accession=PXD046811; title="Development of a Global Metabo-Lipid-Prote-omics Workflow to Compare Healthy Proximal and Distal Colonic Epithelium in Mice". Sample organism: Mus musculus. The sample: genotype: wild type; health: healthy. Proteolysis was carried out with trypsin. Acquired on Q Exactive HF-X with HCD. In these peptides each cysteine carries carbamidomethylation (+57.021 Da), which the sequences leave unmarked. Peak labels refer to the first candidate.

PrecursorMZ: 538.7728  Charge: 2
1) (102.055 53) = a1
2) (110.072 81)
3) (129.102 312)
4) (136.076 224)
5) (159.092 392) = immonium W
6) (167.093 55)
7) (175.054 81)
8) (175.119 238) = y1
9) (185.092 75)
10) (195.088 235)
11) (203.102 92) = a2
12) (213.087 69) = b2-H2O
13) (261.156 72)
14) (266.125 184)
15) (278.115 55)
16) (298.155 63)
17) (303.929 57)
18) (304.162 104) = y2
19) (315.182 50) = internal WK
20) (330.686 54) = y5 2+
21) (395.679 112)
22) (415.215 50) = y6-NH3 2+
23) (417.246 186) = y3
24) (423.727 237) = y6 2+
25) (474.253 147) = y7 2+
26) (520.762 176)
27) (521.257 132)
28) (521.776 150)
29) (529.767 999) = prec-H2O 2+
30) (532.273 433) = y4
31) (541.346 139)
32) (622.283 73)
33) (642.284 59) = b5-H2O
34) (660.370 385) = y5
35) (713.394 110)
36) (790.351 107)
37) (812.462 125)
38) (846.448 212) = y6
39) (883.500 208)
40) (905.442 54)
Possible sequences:
- ETWKDIER (prob. 0.99)
Modified residues: none
Precursor error: +1.1 ppm
Backbone bonds with an ion: 7 of 7
Protein match: Thiol S-methyltransferase TMT1B (Tmt1b, Q9DD20)
Residues: 207-214
Organism: Mus musculus